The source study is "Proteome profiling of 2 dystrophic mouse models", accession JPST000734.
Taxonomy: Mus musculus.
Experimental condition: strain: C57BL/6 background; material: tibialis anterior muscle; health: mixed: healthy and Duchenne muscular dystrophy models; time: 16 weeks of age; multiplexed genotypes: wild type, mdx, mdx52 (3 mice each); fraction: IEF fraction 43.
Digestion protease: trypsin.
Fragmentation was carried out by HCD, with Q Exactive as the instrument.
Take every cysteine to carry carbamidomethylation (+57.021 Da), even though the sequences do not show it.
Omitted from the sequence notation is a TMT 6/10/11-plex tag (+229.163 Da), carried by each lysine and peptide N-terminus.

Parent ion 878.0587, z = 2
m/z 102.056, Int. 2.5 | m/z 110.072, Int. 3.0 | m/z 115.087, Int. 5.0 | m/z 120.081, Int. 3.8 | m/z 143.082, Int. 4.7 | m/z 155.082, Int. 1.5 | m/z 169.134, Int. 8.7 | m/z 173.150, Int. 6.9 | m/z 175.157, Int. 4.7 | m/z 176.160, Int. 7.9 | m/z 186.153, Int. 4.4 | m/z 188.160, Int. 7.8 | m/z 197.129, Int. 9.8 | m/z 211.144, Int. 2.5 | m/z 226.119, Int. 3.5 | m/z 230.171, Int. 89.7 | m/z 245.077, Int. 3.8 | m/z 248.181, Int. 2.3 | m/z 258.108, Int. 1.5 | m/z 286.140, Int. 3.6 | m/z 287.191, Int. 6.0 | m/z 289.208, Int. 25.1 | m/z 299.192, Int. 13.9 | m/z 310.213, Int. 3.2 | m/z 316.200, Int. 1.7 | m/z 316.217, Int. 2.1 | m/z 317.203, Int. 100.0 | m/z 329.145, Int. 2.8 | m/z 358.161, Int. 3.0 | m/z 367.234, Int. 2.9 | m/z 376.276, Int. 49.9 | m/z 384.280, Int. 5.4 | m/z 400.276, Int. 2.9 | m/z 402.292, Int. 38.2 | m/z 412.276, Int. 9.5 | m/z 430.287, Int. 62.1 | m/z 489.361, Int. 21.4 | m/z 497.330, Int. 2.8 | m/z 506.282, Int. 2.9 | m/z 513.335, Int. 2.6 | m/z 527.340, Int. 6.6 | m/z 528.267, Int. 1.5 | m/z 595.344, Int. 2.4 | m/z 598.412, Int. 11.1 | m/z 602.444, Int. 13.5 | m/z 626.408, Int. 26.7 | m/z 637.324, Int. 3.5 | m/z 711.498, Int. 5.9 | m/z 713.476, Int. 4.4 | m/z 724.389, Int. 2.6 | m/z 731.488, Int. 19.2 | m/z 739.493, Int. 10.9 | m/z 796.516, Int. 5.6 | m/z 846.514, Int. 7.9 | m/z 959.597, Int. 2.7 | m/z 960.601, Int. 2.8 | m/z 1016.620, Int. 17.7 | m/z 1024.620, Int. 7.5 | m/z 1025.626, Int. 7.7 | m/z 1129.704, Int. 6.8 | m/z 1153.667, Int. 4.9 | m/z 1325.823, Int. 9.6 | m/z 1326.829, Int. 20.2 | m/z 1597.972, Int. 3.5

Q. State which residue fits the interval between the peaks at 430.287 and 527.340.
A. It works out to 97.053, which fits proline (P) (residue mass 97.053).

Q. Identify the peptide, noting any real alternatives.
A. SLPVIGLDELLK
Confidence: 99%
Runners-up: n/a

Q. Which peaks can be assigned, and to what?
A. 376.276 = y1 | 489.361 = y2 | 602.444 = y3 | 731.488 = y4 | 846.514 = y5 | 959.597 = y6 | 1016.620 = y7 | 1129.704 = y8 | 1325.823 = y10 | 317.203 = b1 | 430.287 = b2 | 527.340 = b3 | 626.408 = b4 | 739.493 = b5 | 796.516 = b6 | 1024.620 = b8 | 1153.667 = b9 | 713.476 = y4-18 | 412.276 = b2-18 | 289.208 = a1 | 402.292 = a2 | 598.412 = a4 | 711.498 = a5 | 169.134 = int PV-28 | 197.129 = int PV | 211.144 = int LP | 245.077 = int DE | 286.140 = int GLD | 310.213 = int LPV | 358.161 = int LDE | 367.234 = int PVIG | 595.344 = int PVIGLD | 102.056 = imm. E | 230.171 = whole tag | 960.601 = y6 isotope | 1025.626 = b8 isotope